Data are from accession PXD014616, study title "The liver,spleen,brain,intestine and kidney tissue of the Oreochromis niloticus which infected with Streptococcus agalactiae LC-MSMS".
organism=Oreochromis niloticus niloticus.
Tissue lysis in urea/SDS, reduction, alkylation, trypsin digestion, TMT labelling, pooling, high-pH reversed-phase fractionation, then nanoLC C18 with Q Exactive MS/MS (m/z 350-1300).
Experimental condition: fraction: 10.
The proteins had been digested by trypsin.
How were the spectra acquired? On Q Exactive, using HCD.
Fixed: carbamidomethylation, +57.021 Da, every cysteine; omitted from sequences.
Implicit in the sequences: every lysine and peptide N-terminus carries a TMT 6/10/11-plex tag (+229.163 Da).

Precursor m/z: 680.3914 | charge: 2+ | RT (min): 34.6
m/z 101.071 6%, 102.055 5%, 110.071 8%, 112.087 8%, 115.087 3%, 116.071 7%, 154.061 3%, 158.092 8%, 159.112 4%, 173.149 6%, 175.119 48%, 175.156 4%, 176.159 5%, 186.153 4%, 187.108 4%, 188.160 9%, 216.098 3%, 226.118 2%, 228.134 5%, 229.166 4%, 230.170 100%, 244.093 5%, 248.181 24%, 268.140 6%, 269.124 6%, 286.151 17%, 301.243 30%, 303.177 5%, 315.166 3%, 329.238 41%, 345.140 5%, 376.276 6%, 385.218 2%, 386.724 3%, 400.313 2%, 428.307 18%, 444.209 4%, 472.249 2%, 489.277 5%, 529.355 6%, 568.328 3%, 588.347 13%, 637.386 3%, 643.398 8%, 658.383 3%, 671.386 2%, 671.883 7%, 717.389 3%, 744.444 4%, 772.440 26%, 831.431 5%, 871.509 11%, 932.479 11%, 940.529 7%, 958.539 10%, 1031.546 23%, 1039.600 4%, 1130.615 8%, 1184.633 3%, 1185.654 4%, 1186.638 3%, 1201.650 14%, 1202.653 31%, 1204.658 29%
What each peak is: 230.17 (whole tag), 175.12 (y1), 329.24 (b1), 301.24 (a1), 772.44 (b5), 1031.55 (y9), 428.31 (b2), 286.15 (y2-17), 588.35 (y5), 932.48 (y8), 871.51 (b6), 958.54 (b7), 643.40 (b4), 158.09 (y1-17), 112.09 (R-17 immonium), 671.88 (prec-17^2), 940.53 (b7-18), 529.36 (b3), 101.07 (Q immonium), 303.18 (y2), 489.28 (y4), 102.06 (E immonium), 345.14 (int TNE), 244.09 (int NE), 831.43 (y7), 228.13 (int VQ), 744.44 (a5), 444.21 (int VTNE), 159.11 (int VS-28), 187.11 (int VS), 1039.60 (b8-18), 717.39 (y6), 216.10 (int TN), 315.17 (int VTN), 385.22 (y3-17), 671.39 (prec-18^2), 400.31 (a2), 472.25 (y4-17)
Possible sequences:
1. VVTNEVSVQR - firm
Chemical formula: C55[13C]4H103N16[15N]O19 | Calculated mass: 1358.7721 Da | Matched intensity: 70% | Bonds covered: 9 of 9 | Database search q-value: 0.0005 | Termini: one end was not made by the enzyme | Order not fixed by the main ion series: none